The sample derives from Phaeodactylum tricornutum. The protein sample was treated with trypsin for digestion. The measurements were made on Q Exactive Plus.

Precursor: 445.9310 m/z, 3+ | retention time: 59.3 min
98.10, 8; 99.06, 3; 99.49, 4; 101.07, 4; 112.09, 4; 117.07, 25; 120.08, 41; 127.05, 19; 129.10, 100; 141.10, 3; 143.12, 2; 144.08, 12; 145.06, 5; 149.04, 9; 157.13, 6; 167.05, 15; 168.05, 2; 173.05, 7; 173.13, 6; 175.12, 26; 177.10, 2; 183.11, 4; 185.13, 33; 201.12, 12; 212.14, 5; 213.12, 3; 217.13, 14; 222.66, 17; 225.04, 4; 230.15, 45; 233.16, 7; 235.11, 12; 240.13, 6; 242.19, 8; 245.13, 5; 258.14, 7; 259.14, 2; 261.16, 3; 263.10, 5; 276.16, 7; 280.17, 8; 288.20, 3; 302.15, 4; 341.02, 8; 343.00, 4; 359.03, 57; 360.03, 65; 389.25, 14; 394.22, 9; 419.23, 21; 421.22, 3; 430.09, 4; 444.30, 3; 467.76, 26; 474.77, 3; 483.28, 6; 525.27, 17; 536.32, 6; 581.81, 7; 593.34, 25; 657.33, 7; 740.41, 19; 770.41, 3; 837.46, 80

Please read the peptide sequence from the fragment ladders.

The precursor has m/z 445.9310 and charge 3+, which gives a neutral mass of 1334.771 Da.

y series | from C-terminus | start H2O + H+ (19.018):
y1 175.12: +156.10 = R
y2 276.16: +101.04 = T
y3 389.25: +113.09 = L/I
y4 536.32: +147.07 = F
y5 593.34: +57.02 = G
y6 740.41: +147.07 = F
y7 837.46: +97.05 = P
Remaining mass between the last y ion and MH+: 498.32 = a gap (residues unknown)

b ions in order from the N-terminus, measured from a proton (1.007):
b1 145.06: +144.05 = S with the terminal +57.02
b2 258.14: +113.08 = L/I

The complement of y 837.46 lies 241.19 from b 258.14: a gap that could be K + L/I

Partial sequence: (+57.02)-SL<gap 241.19>PFGFLTR. L = Leu or Ile.

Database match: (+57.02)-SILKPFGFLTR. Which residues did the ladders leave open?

LK weighs 241.179, for the gap of 241.19.
Total: 1334.771 Da calculated, 1334.771 Da from the precursor.

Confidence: strong, 85%
Fragment assignments: 175.12 = y1, 276.16 = y2, 389.25 = y3, 536.32 = y4, 593.34 = y5, 740.41 = y6, 837.46 = y7, 419.23 = y7++, 483.28 = y8++, 145.06 = b1, 258.14 = b2, 259.14 = y2-NH3, 474.77 = y8-NH3++, 240.13 = b2-H2O, 117.07 = a1, 230.15 = a2, 302.15 = PFG internal, 112.09 = imm. R-NH3, 120.08 = imm. F